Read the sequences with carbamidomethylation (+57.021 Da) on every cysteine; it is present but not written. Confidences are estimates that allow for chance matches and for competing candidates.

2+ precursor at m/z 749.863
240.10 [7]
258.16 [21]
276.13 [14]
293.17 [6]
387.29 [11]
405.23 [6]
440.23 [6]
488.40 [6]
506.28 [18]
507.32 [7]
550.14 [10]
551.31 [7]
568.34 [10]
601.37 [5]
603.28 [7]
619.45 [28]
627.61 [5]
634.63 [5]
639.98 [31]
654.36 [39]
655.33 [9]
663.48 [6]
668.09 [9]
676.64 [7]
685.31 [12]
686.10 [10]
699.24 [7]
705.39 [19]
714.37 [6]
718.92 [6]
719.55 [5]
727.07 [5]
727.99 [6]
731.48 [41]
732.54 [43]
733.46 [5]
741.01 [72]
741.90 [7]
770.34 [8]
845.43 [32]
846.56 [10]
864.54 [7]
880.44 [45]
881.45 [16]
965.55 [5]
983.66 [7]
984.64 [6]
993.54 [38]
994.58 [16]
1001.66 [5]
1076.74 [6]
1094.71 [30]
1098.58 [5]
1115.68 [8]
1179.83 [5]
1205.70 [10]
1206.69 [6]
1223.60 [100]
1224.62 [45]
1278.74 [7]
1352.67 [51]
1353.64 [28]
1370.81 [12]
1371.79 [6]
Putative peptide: GYYNRPELTEEK
Certainty: 0.99
Calculated mass: 1497.7100 Da
Cleavages seen: 9 of 11
Protein: Surfactin synthase subunit 1 (srfAA, P27206)
Position in protein: 1857-1868
Species: Bacillus subtilis
Fragment ions:
y2-H2O	258.16
y2	276.13
y3-H2O	387.29
y3	405.23
y4	506.28
y4 isotope	507.32
y5-H2O	601.37
y5	619.45
y10++	639.98
b5	654.36
b5 isotope	655.33
parent-H2O++	741.01
y7	845.43
y7 isotope	846.56
b7	880.44
b7 isotope	881.45
a8	965.55
y8-H2O	983.66
b8	993.54
b8 isotope	994.58
y8	1001.66
b9	1094.71
y9-NH3	1098.58
y9	1115.68
b10-H2O	1205.70
b10	1223.60
b10 isotope	1224.62
y10	1278.74
b11	1352.67
b11 isotope	1353.64

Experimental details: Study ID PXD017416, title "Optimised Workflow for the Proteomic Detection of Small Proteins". Derived from Bacillus subtilis subsp. subtilis str. 168. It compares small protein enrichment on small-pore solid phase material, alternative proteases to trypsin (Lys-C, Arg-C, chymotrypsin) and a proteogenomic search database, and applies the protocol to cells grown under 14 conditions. Experimental condition: strain: 168 trp+; material: cells; extract: trypsin digest; method: LTQ Orbitrap Elite, CID. The proteins underwent trypsin digestion. The data were collected using CID fragmentation. MS2 resolution: low (0.5 m/z tolerance).